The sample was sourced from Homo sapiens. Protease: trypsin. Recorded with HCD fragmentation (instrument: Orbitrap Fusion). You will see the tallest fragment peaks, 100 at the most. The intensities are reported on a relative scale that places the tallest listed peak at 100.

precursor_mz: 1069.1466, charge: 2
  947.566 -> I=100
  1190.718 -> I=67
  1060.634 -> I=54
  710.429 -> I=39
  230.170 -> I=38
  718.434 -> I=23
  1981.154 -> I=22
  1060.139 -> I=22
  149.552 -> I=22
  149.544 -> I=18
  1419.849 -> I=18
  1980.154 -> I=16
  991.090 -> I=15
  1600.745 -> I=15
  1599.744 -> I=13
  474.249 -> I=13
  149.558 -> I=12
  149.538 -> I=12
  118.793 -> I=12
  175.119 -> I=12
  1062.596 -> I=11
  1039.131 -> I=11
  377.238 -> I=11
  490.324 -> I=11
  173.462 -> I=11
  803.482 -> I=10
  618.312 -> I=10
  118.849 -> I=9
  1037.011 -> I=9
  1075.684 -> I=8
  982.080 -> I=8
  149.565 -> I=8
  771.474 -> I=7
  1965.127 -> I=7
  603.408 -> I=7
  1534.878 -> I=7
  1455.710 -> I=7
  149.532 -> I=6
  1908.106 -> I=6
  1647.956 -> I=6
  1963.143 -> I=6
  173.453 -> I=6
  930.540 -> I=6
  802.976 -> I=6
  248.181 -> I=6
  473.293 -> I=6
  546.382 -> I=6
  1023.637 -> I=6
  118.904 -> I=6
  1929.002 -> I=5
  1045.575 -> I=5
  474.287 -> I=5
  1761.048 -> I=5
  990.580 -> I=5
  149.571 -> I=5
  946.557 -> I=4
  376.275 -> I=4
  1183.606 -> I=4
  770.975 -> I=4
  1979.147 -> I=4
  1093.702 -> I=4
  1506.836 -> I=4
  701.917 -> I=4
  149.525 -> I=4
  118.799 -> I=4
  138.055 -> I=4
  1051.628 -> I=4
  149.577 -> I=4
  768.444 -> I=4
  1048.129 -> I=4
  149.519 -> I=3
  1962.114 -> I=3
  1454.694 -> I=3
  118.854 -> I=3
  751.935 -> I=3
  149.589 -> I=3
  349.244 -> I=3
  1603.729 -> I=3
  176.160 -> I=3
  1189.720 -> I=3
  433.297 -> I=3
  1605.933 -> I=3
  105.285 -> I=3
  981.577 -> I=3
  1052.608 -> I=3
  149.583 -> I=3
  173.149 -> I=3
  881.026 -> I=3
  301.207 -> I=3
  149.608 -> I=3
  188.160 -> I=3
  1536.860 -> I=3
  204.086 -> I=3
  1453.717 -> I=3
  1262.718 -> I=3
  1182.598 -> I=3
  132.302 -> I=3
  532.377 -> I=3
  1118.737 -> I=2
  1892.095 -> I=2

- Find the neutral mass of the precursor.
  2136.279 Da; that is (m/z − 1.00728) times 2.

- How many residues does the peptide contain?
  Its length is 12 residues.

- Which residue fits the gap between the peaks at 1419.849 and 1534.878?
  The distance between the peaks is 115.029, which fits the residue mass of aspartate (D), 115.027.

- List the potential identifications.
    [TMT6plex]-FLIDK[TMT6plex]N[Deamidated]GC[Carbamidomethyl]VVK[TMT6plex]R, 99%

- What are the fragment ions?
  175.119: y1, 230.170: whole tag, 349.244: a1, 377.238: b1, 473.293: int DK[TMT6plex], 474.287: y6++, 490.324: b2, 532.377: y2, 603.408: b3, 701.917: y8-NH3++, 710.429: y8++, 718.434: b4, 881.026: y11++, 930.540: y6-NH3, 947.566: y6, 982.080: b11++, 1045.575: y7-NH3, 1060.139: precursor-H2O++, 1060.634: precursor-NH3++, 1062.596: y7, 1075.684: b5, 1190.718: b6, 1419.849: y8, 1506.836: b9, 1534.878: y9, 1647.956: y10, 1761.048: y11, 1963.143: b11

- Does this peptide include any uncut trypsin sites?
  Yes: after K5 and K11 (2 in all).

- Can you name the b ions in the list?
  b1, b2, b3, b4, b5, b6, b9 and b11.

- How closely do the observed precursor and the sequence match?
  By calculation the m/z is 1069.1422, which means an error of +4.2 ppm.